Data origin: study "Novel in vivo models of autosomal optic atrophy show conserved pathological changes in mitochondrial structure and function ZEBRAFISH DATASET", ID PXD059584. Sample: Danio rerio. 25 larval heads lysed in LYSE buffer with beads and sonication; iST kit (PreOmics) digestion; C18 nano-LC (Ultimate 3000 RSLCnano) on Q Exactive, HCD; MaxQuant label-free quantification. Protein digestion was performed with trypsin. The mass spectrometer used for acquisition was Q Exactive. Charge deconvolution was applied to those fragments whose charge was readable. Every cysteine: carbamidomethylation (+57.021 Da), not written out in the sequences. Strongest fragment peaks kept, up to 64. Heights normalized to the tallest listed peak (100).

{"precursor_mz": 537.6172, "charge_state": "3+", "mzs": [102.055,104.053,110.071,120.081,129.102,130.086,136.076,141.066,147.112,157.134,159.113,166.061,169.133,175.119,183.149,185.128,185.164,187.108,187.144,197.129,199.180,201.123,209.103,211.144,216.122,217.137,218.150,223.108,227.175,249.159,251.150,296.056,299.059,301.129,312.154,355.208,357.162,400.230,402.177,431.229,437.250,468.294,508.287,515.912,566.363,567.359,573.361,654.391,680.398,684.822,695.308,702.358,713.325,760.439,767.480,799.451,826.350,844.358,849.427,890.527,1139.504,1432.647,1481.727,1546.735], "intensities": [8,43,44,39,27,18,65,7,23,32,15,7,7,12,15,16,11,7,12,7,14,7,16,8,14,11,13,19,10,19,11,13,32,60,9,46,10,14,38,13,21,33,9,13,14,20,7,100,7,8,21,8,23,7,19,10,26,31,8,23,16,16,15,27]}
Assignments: 147.112 y1 +K, 218.150 y2 +A, 355.208 y3 +H, 468.294 y4 +I, 567.359 y5 +V, 654.391 y6 +S, 767.480 y7 +L, 301.129 b2 +YH, 402.177 b3 +T, 713.325 b6 +PVD, 357.162 b6++, 844.358 b7 +M, 129.102 y1-H2O, 130.086 y1-NH3, 201.123 y2-NH3, 695.308 b6-H2O, 826.350 b7-H2O, 159.113 SV-CO internal, 169.133 PV-CO internal, 187.108 SV internal, 197.129 PV internal, 209.103 HA internal, 251.150 IH internal, 312.154 PVD internal, 431.229 MLSV internal, 437.250 SVIH internal, 104.053 Imm-M, 110.071 Imm-H, 136.076 Imm-Y
Best match: YHTPVDMLSVIHAK (prob. 99%)
Mods: none | Molecular formula: C73H115N19O20S | Calculated mass: 1609.8286 Da | Error: +0.7 ppm | Matched intensity: 61% | Bonds covered: 10 of 13 | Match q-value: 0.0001 | Taxon: Danio rerio | Stretches of unproven order: Y1-H2, P4-D6